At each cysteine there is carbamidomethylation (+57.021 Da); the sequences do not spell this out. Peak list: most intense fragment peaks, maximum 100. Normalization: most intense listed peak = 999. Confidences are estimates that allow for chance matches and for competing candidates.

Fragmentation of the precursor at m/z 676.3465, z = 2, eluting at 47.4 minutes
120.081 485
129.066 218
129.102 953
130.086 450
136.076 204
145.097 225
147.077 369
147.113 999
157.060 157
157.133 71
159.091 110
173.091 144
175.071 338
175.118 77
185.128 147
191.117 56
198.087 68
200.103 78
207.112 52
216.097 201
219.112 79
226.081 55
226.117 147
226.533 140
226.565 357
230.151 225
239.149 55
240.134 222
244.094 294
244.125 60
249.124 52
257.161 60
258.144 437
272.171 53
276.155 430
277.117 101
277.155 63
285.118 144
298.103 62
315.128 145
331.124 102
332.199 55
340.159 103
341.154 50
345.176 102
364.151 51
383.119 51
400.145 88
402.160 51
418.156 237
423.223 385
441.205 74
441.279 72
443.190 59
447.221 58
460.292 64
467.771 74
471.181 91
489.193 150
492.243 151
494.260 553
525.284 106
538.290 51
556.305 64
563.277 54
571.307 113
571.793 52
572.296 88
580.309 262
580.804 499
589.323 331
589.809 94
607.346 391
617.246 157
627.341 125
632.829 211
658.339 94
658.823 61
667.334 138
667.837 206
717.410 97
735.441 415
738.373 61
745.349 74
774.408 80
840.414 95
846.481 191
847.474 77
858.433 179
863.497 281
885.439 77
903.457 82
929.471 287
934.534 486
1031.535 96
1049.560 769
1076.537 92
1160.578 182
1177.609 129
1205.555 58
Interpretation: SSQDAQKLAFEK
Posterior probability: 0.99
Modifications: none; Elemental formula: C58H94N16O21; Intensity explained: 71%; Specificity: one end was not made by the enzyme
Fragment assignments:
120.081: immonium F
129.102: y1-H2O
130.086: y1-NH3
147.077: a2
147.113: y1
157.060: b2-H2O
157.133: int LA-CO
175.071: b2
185.128: int LA
191.117: int AF-CO
198.087: int SQ-H2O
200.103: int AQ
216.097: int SQ
219.112: int AF
244.094: int QD
249.124: int FE-CO
257.161: int QK
258.144: y2-H2O
276.155: y2
277.117: int FE
285.118: b3-H2O
315.128: int QDA
331.124: int SQD
332.199: int LAF
400.145: b4-H2O
402.160: int SQDA
418.156: b4
423.223: y3
441.279: int AQKL
443.190: int QDAQ
460.292: int KLAF
467.771: y8++
471.181: b5-H2O
489.193: b5
494.260: y4
525.284: y9++
580.309: y10-H2O++
580.804: y10-NH3++
607.346: y5
617.246: b6
632.829: y11++
667.334: prec-H2O++
667.837: prec-NH3++
735.441: y6
745.349: b7
840.414: b8-H2O
858.433: b8
863.497: y7
929.471: b9
934.534: y8
1049.560: y9
1076.537: b10
1177.609: y10

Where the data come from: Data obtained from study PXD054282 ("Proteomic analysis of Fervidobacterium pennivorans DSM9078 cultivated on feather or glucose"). The sample originates from Fervidobacterium pennivorans DSM 9078. The sample: strain: DSM 9078; genome: CP003260. The peptides result from digestion with trypsin. Instrument = Orbitrap Exploris 480.